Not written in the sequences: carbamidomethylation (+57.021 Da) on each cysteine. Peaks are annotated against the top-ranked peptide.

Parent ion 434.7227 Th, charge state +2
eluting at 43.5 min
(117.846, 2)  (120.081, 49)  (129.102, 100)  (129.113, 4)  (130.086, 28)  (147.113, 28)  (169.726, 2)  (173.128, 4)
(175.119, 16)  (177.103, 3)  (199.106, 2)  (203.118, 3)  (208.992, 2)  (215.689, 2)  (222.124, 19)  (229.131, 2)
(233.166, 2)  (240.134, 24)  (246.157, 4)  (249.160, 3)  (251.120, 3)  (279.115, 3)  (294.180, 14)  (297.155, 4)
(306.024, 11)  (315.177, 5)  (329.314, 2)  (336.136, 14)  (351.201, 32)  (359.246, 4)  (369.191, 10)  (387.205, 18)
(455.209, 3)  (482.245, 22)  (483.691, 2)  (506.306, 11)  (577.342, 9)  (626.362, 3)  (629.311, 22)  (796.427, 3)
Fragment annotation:
147.113 y1
294.180 y2
351.201 y3
482.245 y4
629.311 y5
240.134 b2
387.205 b3
129.102 y1-18
130.086 y1-17
222.124 b2-18
369.191 b3-18
251.120 internal-FM-28
279.115 internal-FM
336.136 internal-FMG
120.081 imm(F)
Candidate: (-17.03)-QKFMGFK, probability 99%
PTMs: cyclisation to pyroglutamate on the N-terminus | Theoretical neutral mass: 867.4313 Da | Precursor mass error: -0.5 ppm | Explained intensity: 78% | Bond coverage: 5 of 6 | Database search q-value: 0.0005 | Protein match: Maltase-glucoamylase (MGAM, O43451) | Species: Homo sapiens | Order not fixed by the main ion series: Q1-K2
Probably mixed in: TGRLPEAAFLAR (3+, m/z 434.58): y1 175.119, y2 246.157, b3 315.177, y4 506.306, y5 577.342, b8 796.427

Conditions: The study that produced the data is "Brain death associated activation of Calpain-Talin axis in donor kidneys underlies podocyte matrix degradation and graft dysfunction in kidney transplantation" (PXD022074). The sample derives from Homo sapiens. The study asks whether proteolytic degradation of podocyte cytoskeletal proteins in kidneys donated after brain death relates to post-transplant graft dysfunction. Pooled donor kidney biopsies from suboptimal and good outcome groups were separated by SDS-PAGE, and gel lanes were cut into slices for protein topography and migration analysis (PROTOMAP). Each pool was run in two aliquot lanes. The sample: run type: fraction series; material: kidney cortex biopsy, pooled; fraction: gel slice 03. The digest was prepared with trypsin. Instrument: Q Exactive HF.